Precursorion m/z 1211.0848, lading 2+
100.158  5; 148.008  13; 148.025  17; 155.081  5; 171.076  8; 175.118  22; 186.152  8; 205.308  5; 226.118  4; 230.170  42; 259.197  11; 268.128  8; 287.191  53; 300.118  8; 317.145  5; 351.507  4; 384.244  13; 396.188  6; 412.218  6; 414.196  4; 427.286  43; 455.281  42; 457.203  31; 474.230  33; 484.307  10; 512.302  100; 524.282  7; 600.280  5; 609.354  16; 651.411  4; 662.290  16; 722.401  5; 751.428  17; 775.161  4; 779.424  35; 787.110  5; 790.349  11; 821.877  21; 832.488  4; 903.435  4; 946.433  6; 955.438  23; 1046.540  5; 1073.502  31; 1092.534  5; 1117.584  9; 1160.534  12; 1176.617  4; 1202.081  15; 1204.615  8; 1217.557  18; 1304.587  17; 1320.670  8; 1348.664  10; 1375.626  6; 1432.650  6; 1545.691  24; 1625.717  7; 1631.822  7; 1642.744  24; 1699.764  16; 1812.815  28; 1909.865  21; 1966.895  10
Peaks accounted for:
175.118	y1
474.230	y4
662.290	y6
790.349	y7
903.435	y8
1073.502	y10
1160.534	y11
1217.557	y12
1304.587	y13
1375.626	y14
1432.650	y15
1545.691	y16
1642.744	y17
821.877	y17++
1699.764	y18
1812.815	y19
1909.865	y20
955.438	y20++
1966.895	y21
287.191	b1
384.244	b2
455.281	b3
512.302	b4
609.354	b5
722.401	b6
779.424	b7
1046.540	b10
1117.584	b11
1204.615	b12
1348.664	b14
1631.822	b17
457.203	y4-NH3
600.280	y12-H2O++
1625.717	y17-NH3
946.433	y20-H2O++
259.197	a1
427.286	a3
484.307	a4
751.428	a7
1176.617	a12
1320.670	a14
1202.081	parent-H2O++
155.081	internal GP
171.076	internal P(+15.99)G
226.118	internal PAG
268.128	internal GPP(+15.99)
300.118	internal P(+15.99)GE
412.218	internal P(+15.99)GLQ
230.170	cleaved tag
Ranking: {"(+229.16)-GPAGPP(+15.99)GPP(+15.99)GASGSP(+15.99)GLQGMP(+15.99)GER": "75%"}

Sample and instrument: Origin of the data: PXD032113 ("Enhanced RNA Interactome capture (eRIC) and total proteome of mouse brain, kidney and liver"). Source species: Mus musculus. Sample details: strain: C57BL/6J; genotype: wild type. Proteins were proteolysed with trypsin. Instrument = Orbitrap Fusion Lumos.